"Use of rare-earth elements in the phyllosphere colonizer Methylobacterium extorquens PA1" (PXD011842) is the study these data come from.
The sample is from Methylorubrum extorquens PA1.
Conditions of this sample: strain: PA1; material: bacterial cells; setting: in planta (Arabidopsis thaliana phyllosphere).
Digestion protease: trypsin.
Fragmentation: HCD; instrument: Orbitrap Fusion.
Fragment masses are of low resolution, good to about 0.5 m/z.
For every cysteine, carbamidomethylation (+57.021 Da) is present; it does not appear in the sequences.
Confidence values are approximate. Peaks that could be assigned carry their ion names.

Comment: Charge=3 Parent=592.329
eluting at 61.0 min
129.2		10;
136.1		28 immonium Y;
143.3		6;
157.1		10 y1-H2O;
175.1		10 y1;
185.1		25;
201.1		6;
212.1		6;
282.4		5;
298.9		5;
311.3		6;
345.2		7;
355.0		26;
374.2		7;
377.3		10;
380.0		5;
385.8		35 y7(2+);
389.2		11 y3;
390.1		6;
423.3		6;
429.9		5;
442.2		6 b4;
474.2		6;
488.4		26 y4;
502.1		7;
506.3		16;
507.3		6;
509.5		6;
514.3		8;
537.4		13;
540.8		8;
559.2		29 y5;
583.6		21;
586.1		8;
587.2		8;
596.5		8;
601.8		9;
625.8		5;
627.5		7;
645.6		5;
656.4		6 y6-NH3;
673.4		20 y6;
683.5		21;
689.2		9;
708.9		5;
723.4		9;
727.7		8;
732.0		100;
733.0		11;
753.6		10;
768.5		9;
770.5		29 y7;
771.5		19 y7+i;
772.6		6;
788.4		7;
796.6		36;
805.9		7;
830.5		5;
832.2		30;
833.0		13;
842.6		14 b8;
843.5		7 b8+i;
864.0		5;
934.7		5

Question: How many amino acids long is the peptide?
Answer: 16 residues long.

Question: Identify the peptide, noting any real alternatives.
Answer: SKLLGEVDYPNAVTLR (confidence 0.99)

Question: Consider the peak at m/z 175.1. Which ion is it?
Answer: The identity of the m/z 175.1 peak is y1: the last residue (R), charge 1+.

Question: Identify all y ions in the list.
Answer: y1, y3, y4, y5, y6 and y7.